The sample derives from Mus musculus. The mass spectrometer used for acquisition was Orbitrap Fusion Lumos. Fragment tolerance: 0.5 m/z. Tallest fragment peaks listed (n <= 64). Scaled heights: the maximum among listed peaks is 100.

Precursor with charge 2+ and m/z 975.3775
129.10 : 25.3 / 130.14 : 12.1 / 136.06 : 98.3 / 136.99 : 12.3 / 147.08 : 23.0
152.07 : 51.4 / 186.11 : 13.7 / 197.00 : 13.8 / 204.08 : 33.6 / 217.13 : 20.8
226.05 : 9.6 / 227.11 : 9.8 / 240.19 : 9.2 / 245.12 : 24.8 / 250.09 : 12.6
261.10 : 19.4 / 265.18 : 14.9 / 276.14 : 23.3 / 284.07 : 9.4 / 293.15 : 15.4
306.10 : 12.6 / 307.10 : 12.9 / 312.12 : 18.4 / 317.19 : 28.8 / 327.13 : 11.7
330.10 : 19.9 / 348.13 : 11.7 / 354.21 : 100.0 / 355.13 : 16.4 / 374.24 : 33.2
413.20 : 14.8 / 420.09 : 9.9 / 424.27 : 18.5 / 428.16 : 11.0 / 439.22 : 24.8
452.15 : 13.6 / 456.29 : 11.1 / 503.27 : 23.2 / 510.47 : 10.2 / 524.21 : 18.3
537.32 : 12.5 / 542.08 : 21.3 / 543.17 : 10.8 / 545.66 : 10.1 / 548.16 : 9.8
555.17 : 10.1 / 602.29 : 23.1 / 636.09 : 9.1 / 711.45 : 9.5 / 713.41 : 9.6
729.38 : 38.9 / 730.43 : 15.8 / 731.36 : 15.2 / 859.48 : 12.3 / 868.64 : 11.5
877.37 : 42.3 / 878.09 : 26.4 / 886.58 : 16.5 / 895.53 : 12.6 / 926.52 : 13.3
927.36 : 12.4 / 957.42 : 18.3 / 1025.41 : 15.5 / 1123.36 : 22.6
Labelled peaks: y1-H2O (129.10), y1 (147.08), a2 or y2-H2O (186.11), b2-NH3 (197.00), y2 (204.08), y3 (317.19), b4-H3PO4 (354.21), b4-H3PO4 iso1 (355.13), b4 (452.15), y5 (503.27), b6 (636.09), y7 (729.38), y7 iso1 (730.43), prec-H3PO4++ (926.52), y9 (1025.41), b11-H3PO4 or y10-NH3 (1123.36)
Candidate sequences:
- GRGT(+79.97)PSSSDS(+79.97)EPEGELGK [0.80]
- GRGT(+79.97)PSSS(+79.97)DSEPEGELGK [0.10]
- GRGT(+79.97)PSS(+79.97)SDSEPEGELGK [0.05]
Protein: Hepatoma-derived growth factor-related protein 2 (Hdgfl2, Q3UMU9)
Residues: 386-403
Organism: Mus musculus
Measured neutral mass: 1948.740 Da